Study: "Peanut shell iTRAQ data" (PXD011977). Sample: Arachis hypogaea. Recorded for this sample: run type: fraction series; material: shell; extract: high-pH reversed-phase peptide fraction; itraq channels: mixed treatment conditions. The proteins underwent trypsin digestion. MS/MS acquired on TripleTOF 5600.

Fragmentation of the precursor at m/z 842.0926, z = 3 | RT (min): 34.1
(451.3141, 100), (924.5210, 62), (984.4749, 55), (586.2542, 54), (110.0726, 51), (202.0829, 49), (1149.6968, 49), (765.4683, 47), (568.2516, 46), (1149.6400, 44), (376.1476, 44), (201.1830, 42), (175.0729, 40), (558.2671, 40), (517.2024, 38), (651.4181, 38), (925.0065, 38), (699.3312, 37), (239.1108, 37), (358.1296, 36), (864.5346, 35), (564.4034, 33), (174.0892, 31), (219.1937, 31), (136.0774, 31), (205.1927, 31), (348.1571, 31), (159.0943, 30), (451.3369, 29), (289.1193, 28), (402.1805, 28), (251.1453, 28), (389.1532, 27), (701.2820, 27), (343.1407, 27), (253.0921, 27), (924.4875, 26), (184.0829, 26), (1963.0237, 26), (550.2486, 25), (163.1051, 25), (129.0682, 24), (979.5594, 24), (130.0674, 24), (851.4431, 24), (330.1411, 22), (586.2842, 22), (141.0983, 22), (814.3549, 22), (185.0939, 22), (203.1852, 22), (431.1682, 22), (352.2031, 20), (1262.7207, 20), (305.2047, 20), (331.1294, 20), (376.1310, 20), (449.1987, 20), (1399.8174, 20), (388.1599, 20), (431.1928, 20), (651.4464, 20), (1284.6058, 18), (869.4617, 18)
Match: SSNSWDPSYTHIGIDVNSIK(itraq8) (confidence 99%)
Mods: an iTRAQ 8-plex tag on K20
Calculated mass: 2523.2548 Da
Precursor error: +0.4 ppm
Matched intensity: 37%
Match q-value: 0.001
Protein match: Legume lectin domain-containing protein (Ahy_A09g041451, A0A445BCT0)
Observed mass: 2523.256 Da
Residues the ladder does not order: P7-T10, H11-I12, G13-I14
Ions assigned: 110.0726 imm H, 136.0774 imm Y, 159.0943 imm W, 175.0729 b2, 289.1193 b3, 348.1571 PSY internal, 358.1296 b4-H2O, 376.1476 b4, 388.1599 NSW internal, 402.1805 YTH internal, 451.3141 y1, 564.4034 y2, 651.4464 y3, 765.4683 y4, 864.5346 y5, 924.5210 y14++, 979.5594 y6, 1149.6968 y8, 1399.8174 y10, 1963.0237 y15